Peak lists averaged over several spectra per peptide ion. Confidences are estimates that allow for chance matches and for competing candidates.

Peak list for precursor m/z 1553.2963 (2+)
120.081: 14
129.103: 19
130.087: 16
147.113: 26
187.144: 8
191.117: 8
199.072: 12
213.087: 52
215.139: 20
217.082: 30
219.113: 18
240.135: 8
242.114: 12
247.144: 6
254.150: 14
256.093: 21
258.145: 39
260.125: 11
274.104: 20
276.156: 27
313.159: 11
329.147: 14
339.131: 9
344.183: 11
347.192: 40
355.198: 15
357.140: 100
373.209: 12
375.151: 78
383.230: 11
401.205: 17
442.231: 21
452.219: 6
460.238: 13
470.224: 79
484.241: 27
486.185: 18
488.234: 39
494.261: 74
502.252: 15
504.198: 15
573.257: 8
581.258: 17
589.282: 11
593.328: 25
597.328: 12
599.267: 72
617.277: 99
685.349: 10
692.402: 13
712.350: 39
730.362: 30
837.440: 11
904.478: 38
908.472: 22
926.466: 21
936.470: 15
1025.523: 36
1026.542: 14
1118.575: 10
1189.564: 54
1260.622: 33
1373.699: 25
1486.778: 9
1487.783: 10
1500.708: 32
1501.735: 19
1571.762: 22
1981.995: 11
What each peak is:
y1 +K: 147.113
y2 +E: 276.156
y3 +A: 347.192
y4 +F: 494.261
y5 +V: 593.328
y6 +V: 692.402
y8 +PD: 904.478
y10 +DV: 1118.575
b2 +DT: 217.082
b3 +G: 274.104
b4 +T: 375.151
b5 +I: 488.234
b6 +E: 617.277
b7 +I: 730.362
y1-H2O: 129.103
y1-NH3: 130.087
y2-H2O: 258.145
y28-H2O++: 1486.778
b2-H2O: 199.072
b3-H2O: 256.093
b4-H2O: 357.140
b5-H2O: 470.224
b6-H2O: 599.267
b7-H2O: 712.350
a5: 460.238
a6: 589.282
int. TI-CO: 187.144
int. FA-CO: 191.117
int. PD: 213.087
int. TI: 215.139
int. FA: 219.113
int. TGT-H2O: 242.114
int. VF: 247.144
int. TGT: 260.125
int. TIE: 344.183
int. PLSG: 355.198
int. TGTI: 373.209
int. GTIE: 401.205
int. PLSGE: 484.241
int. PLSGEI: 597.328
F immonium: 120.081
Proposed peptide: DTGTIEIIAPLSGEIVNIEDVPDVVFAEK + a sodium ion in place of a proton (+21.982 Da) (site open) (prob. 99%)

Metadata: Origin (species): Escherichia coli. Tandem mass spectra were obtained by HCD.